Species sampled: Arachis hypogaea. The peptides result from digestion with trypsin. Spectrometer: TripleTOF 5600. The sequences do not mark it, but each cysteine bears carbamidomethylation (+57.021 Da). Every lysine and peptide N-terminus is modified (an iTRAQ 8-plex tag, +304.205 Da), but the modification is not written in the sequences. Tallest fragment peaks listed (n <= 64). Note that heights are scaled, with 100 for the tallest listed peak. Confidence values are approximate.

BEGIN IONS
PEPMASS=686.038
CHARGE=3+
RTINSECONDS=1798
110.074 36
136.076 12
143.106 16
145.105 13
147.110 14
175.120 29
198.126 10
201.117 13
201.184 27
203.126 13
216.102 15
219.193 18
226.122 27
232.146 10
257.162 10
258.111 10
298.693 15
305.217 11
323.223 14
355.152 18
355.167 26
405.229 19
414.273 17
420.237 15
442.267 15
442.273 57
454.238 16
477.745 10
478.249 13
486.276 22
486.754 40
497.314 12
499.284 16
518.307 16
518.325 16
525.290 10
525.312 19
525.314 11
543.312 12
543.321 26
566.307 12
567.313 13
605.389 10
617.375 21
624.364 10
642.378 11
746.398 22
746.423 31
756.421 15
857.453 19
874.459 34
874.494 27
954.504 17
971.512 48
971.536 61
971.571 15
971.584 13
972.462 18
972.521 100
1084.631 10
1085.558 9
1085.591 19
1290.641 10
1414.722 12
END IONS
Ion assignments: 110.074 -> imm. H; 175.120 -> y1; 257.162 -> y2-NH3; 258.111 -> int(QE); 405.229 -> y3; 414.273 -> a1; 420.237 -> b5-H2O²⁺; 442.273 -> b1; 477.745 -> b6-H2O²⁺; 478.249 -> b6-NH3²⁺; 486.276 -> y8²⁺; 486.754 -> b6²⁺; 518.307 -> y4; 525.312 -> b2-H2O; 543.321 -> b2; 567.313 -> int(PQEVL); 617.375 -> y5; 642.378 -> b3; 746.423 -> y6; 756.421 -> b4; 857.453 -> y7-NH3; 874.494 -> y7; 954.504 -> b6-H2O; 971.536 -> y8; 972.521 -> b6; 1084.631 -> y9; 1085.591 -> b7; 1414.722 -> y12
Possible peptides:
1. HTVNTDLPQEVLMVR - secure
Mods: only the fixed ones; Chemical formula: C82[13C]7H150N25[15N]O27S; Calculated monoisotopic mass: 2055.1090 Da; Backbone bonds with an ion: 12 of 14; Neutral mass: 2055.092 Da; Residues whose order the peaks leave open: T5-D6, M13-V14